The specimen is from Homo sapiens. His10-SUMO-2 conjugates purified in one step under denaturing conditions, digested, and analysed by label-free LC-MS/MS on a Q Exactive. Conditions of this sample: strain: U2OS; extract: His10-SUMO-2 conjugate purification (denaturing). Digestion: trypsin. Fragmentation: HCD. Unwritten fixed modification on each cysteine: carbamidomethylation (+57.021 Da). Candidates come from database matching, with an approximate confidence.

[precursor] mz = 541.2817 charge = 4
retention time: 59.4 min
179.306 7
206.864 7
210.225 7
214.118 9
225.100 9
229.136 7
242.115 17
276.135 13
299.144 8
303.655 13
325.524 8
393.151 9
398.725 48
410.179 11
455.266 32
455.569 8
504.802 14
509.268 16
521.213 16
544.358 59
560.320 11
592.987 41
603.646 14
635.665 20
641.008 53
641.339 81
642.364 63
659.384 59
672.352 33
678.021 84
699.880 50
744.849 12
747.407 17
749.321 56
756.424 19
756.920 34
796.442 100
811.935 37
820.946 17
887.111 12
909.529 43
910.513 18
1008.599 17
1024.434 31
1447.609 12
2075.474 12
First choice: [+42.0106]-AQGSHQIDFQVLHDLRQK
Reliability: secure, 99%
Monoisotopic mass: 2161.1028 Da; Bonds covered: 10 of 17; Source protein: TGF-beta-activated kinase 1 and MAP3K7-binding protein 2 (TAB2, Q9NYJ8); Organism: Homo sapiens; Order taken from the database: A1-Q2, G3-S4, H5-Q6, F9-Q10, L15-K18
Peak annotations: 544.358 y4, 659.384 y5 +D, 796.442 y6 +H, 398.725 y6++, 909.529 y7 +L, 455.266 y7++, 1008.599 y8 +V, 504.802 y8++, 642.364 y10++ +FQ, 699.880 y11++ +D, 756.424 y12++ +I, 592.987 y14+++ +HQ, 641.008 y16+++ +GS, 242.115 b2 +[+42.0106]-AQ, 560.320 y9-NH3++, 747.407 y12-H2O++, 811.935 y13-NH3++, 214.118 a2, 225.100 internal-SH, 276.135 internal-FQ, 410.179 internal-QGSH, 641.339 y16+++ M+1, 756.920 y12++ M+1